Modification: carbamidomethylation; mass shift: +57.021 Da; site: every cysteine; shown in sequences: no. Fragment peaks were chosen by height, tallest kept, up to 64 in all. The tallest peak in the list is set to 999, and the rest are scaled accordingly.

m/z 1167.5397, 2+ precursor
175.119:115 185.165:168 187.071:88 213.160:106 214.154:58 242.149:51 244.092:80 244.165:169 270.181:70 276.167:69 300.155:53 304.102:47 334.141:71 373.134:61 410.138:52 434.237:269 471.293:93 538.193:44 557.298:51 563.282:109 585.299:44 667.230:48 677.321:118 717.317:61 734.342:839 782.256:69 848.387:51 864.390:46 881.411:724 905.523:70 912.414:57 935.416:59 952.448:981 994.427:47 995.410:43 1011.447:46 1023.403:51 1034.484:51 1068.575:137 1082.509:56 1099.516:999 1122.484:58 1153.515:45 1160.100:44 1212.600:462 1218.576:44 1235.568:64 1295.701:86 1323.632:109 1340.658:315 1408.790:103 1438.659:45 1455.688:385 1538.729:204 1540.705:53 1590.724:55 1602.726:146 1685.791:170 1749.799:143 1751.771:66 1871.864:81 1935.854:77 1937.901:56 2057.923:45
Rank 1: LVGEGEFM[+15.9949]DQLFAFGNEGTTR
Conf.: 99%
Precursor mass error: +0.6 ppm
Explained intensity: 82%
Cleavages seen: 17 of 20
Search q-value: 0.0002
Measured neutral mass: 2333.065 Da
Fragment annotation:
1099.516,y10
952.448,y9
734.342,y7
881.411,y8
1212.600,y11
1455.688,y13
1340.658,y12
434.237,y4
1538.729,y14-64
1685.791,y15-64
185.165,a2
1602.726,y14
1749.799,y15
677.321,y6
175.119,y1
563.282,y5
1323.632,y12-17
213.160,b2
187.071,int. GE
1871.864,y17-64
244.092,int. DQ
1935.854,y17
334.141,int. GEF
270.181,b3
276.167,y2
1235.568,b11
717.317,y7-17
373.134,int. GEGE
935.416,y9-17
214.154,int. QL-28
1122.484,b10
410.138,int. FM[+15.9949]D
242.149,int. QL
994.427,b9
864.390,y8-17
2057.923,y19-64
1438.659,y13-17
538.193,int. FM[+15.9949]DQ

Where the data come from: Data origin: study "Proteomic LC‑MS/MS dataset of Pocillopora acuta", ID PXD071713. Taxon: Pocillopora acuta. Recorded for this sample: material: whole larvae (pool of 10); time: stage 4 settler. The protease used was trypsin. Instrument: Q Exactive HF; fragmentation: HCD.